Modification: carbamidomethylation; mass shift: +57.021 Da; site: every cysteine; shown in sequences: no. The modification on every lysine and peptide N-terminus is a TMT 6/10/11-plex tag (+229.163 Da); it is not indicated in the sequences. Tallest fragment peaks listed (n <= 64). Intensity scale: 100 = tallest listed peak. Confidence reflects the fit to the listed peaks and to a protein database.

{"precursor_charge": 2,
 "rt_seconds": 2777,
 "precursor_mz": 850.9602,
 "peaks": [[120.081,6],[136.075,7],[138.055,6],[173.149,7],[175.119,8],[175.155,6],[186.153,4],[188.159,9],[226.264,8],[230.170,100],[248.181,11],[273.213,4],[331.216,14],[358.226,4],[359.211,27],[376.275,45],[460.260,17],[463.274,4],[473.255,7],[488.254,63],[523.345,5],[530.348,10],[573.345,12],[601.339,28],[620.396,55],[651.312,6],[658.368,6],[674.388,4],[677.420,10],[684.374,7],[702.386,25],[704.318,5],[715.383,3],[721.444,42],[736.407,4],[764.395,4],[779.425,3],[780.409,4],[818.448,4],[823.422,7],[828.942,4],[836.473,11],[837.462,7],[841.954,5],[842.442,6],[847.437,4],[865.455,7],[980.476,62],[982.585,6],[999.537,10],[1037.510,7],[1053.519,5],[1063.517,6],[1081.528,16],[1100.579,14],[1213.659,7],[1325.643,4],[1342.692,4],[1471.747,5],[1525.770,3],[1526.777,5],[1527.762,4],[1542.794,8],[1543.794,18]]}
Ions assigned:
- F immonium, 120.08
- Y immonium, 136.08
- intact tag, 230.17
- a1, 331.22
- b1, 359.21
- y1, 376.28
- a2, 460.26
- b2, 488.25
- y2, 523.35
- a3, 573.35
- b3, 601.34
- y3, 620.40
- a4, 674.39
- b4-H2O, 684.37
- b4, 702.39
- y4, 721.44
- y5, 836.47
- p-H2O^2, 841.95
- p-NH3^2, 842.44
- b5-H2O, 847.44
- b5, 865.46
- b6, 980.48
- y6, 999.54
- b7-H2O, 1063.52
- b7, 1081.53
- y7, 1100.58
- y8, 1213.66
- b9, 1325.64
Possible identities:
1. EEITYDTPFK (firm, 99%)
Mods: only the fixed ones
Monoisotopic mass: 1699.9074 Da
Backbone bonds with an ion: 9 of 9
Taxon: Homo sapiens
Observed mass: 1699.906 Da

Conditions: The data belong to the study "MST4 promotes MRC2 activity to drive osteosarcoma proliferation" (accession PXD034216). Taxonomy: Homo sapiens. The sample: strain: SaOS-2; material: osteosarcoma cells; tmt mix: MST4 overexpression and empty vector control, three replicates each. The protein sample was treated with trypsin for digestion. Data were collected with HCD fragmentation on Orbitrap Fusion.